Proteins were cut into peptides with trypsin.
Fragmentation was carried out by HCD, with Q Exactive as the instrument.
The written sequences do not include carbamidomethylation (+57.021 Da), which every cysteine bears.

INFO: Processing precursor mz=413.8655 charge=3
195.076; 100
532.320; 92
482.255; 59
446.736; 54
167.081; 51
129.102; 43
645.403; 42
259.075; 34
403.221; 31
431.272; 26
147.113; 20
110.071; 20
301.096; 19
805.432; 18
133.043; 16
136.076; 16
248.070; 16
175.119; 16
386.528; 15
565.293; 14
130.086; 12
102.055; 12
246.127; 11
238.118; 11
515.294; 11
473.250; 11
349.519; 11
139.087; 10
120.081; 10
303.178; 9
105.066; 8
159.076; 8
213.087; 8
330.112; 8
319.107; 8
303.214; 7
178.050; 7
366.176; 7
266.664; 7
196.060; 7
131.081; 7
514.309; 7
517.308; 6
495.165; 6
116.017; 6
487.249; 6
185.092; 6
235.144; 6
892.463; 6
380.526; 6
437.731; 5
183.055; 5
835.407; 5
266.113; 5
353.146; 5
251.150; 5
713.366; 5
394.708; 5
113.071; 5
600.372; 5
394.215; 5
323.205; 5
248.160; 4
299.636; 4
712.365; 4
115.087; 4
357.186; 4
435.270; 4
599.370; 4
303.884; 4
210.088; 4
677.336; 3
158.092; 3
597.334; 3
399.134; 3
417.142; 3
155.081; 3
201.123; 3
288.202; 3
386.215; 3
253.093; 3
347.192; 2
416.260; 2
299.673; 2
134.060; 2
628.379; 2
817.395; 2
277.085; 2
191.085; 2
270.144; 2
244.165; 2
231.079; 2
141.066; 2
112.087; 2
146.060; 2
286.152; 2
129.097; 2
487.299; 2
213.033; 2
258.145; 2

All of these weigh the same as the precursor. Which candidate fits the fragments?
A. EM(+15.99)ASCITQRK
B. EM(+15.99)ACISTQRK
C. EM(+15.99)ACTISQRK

Candidate A: EM(+15.99)ASCITQRK.

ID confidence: 99%
Peak identities: 147.11 (y1); 303.21 (y2); 431.27 (y3); 532.32 (y4); 266.66 (y4++); 645.40 (y5); 323.21 (y5++); 805.43 (y6); 403.22 (y6++); 892.46 (y7); 446.74 (y7++); 482.26 (y8++); 277.09 (b2); 129.10 (y1-H2O); 130.09 (y1-NH3); 514.31 (y4-H2O); 515.29 (y4-NH3); 628.38 (y5-NH3); 394.22 (y6-H2O++); 394.71 (y6-NH3++); 437.73 (y7-H2O++); 473.25 (y8-H2O++); 213.09 (b2-CH4SO); 259.08 (b2-H2O); 330.11 (b3-H2O); 417.14 (b4-H2O); 102.06 (a1); 131.08 (int. AS-CO); 141.07 (int. AS-H2O); 159.08 (int. AS); 248.07 (int. SC); 301.10 (int. ASC-H2O); 319.11 (int. ASC); 386.22 (int. TQR); 112.09 (immonium R-NH3); 133.04 (immonium C(cam))